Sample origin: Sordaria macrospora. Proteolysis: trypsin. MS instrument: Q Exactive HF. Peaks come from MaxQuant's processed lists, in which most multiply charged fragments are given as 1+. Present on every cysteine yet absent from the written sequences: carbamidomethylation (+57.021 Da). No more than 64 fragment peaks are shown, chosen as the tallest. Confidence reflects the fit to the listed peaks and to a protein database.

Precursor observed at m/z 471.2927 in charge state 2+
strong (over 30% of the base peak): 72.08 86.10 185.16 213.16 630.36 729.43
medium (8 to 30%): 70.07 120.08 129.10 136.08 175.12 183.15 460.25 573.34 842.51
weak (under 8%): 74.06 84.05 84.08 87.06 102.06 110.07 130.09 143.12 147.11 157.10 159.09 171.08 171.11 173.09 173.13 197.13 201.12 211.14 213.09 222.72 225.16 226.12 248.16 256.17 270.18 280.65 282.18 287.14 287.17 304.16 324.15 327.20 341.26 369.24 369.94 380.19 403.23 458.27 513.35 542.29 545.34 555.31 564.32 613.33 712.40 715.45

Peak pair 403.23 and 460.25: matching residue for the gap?
The peaks are 57.02 apart, matching glycine (G) with residue mass 57.02.

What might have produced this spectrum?
VLVGLGVER (prob. 99%)

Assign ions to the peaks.
72.08: immonium V, 84.05: immonium E-H2O, 86.10: immonium L/I, 102.06: immonium E, 129.10: int. VG-CO, 143.12: int. GL-CO, 157.10: int. VG, 171.11: int. GL, 175.12: y1, 185.16: a2, 213.16: b2, 270.18: int. LVG, 287.14: y2-NH3, 287.17: y5(2+), 304.16: y2, 327.20: int. VGLG, 403.23: y3, 460.25: y4, 573.34: y5, 613.33: y6-NH3, 630.36: y6, 712.40: y7-NH3, 729.43: y7, 842.51: y8

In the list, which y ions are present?
y1, y2, y3, y4, y5, y6, y7 and y8.